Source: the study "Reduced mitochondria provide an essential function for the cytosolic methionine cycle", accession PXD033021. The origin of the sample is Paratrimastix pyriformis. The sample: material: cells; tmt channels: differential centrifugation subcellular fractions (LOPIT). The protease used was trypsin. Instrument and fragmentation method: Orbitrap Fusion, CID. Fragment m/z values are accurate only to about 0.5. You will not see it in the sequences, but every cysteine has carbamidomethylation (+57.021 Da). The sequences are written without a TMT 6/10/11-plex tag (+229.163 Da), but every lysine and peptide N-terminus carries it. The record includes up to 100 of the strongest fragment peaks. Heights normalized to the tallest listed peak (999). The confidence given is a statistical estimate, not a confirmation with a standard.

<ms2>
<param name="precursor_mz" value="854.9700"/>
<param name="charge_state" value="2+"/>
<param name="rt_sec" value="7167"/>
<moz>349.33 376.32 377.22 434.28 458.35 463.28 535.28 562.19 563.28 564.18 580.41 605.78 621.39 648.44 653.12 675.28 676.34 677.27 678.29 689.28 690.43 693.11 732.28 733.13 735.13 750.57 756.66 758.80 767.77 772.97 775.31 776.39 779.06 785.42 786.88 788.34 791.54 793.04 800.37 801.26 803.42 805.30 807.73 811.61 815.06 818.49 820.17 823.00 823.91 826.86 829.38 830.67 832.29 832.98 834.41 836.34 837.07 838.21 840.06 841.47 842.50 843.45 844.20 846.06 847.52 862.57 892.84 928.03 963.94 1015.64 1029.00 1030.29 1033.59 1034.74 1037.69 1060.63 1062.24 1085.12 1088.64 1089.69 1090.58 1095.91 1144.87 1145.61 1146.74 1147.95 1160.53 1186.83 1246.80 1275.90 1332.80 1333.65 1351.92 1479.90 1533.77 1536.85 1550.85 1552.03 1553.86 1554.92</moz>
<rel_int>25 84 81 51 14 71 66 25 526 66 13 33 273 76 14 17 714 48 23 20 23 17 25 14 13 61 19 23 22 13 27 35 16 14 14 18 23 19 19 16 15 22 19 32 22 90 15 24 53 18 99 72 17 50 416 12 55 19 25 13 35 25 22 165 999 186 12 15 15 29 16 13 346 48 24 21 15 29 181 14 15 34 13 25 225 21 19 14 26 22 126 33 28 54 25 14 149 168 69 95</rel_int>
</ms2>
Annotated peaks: 349.33 -> a1 | 376.32 -> y1 | 434.28 -> b2 | 463.28 -> y2 | 535.28 -> a3 | 563.28 -> b3 | 564.18 -> b3 isotope | 621.39 -> y4 | 648.44 -> a4 | 676.34 -> b4 | 677.27 -> b4 isotope | 750.57 -> y5 | 829.38 -> y6-H2O | 846.06 -> parent-H2O++ | 847.52 -> y6 | 862.57 -> b5 | 1015.64 -> y7-H2O | 1033.59 -> y7 | 1034.74 -> y7 isotope | 1060.63 -> a7 | 1088.64 -> b7 | 1089.69 -> b7 isotope | 1145.61 -> b8 | 1146.74 -> y8 | 1246.80 -> b9 | 1275.90 -> y9 | 1332.80 -> y10
Leading candidate: FGELWPEGTSK (prob. 99%)
Mods: only the fixed ones
Elemental formula: C74[13C]8H123N15[15N]2O22
Calculated mass: 1707.9238 Da
Intensity explained: 64%
Bonds covered: 10 of 10
Source protein: V-type proton ATPase subunit (PAPYR_3653, A0ABQ8UM46)
Species: Paratrimastix pyriformis
Peptide ends: one end was not made by the enzyme